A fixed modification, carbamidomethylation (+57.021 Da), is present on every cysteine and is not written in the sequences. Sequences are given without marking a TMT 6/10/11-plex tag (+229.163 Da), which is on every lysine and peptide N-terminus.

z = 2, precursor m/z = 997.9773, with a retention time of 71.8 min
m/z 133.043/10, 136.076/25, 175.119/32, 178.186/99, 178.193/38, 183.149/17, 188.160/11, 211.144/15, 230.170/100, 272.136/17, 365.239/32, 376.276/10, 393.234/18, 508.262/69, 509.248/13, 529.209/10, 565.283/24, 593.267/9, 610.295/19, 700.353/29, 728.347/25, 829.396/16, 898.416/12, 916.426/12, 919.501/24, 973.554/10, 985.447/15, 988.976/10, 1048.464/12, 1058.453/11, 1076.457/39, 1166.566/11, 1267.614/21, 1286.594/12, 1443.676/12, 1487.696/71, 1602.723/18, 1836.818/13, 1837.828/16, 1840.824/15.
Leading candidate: YDGYTSCPLVTGYNR
Reliability: secure
Modifications: only the fixed ones
Bonds covered: 11 of 14
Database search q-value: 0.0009
Source protein: Sulfide:quinone oxidoreductase, mitochondrial (SQOR, Q9Y6N5)
Location: 373-387
Taxon: Homo sapiens
Measured neutral mass: 1993.940 Da
Peak labels:
| m/z | ion |
|---|---|
| 230.170 | cleaved tag |
| 1487.696 | y13 |
| 508.262 | b2 |
| 1076.457 | b7 |
| 365.239 | a1 |
| 175.119 | y1 |
| 700.353 | a4 |
| 728.347 | b4 |
| 136.076 | imm Y |
| 565.283 | b3 |
| 919.501 | y8 |
| 1267.614 | y11 |
| 610.295 | y5 |
| 393.234 | b1 |
| 1602.723 | y14 |
| 183.149 | internal-PL-CO |
| 272.136 | y2-NH3 |
| 829.396 | b5 |
| 211.144 | internal-PL |
| 509.248 | y4 |
| 1048.464 | a7 |
| 1286.594 | b9 |
| 916.426 | b6 |
| 898.416 | b6-H2O |
| 1166.566 | y10 |
| 1058.453 | b7-H2O |
| 988.976 | prec-H2O^2+ |
| 133.043 | imm C(cam) |
| 593.267 | y5-NH3 |

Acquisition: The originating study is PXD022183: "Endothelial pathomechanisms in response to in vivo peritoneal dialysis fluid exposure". Sampled organism(s): Homo sapiens. Proteolysis: trypsin. Precursors were fragmented using HCD; instrument: Q Exactive.